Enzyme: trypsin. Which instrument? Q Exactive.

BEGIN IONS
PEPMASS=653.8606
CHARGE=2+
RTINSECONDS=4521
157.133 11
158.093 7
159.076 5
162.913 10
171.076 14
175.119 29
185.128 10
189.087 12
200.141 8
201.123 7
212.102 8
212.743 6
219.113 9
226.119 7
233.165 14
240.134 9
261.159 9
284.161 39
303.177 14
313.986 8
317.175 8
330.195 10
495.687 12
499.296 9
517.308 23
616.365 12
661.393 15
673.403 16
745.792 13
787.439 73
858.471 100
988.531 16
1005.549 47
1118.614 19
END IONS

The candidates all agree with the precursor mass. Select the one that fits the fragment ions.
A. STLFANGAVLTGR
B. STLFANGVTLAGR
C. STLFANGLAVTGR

B, that is, STLFANGVTLAGR.

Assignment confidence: 99%
Fragment ions: 175.119 -> y_1 | 303.177 -> y_3 | 517.308 -> y_5 | 673.403 -> y_7 | 787.439 -> y_8 | 858.471 -> y_9 | 1005.549 -> y_10 | 1118.614 -> y_11 | 189.087 -> b_2 | 158.093 -> y_1-NH3 | 499.296 -> y_5-H2O | 988.531 -> y_10-NH3 | 171.076 -> b_2-H2O | 284.161 -> b_3-H2O | 157.133 -> int LA-CO | 185.128 -> int LA | 201.123 -> int VT | 219.113 -> int FA | 233.165 -> int LF-CO | 261.159 -> int LF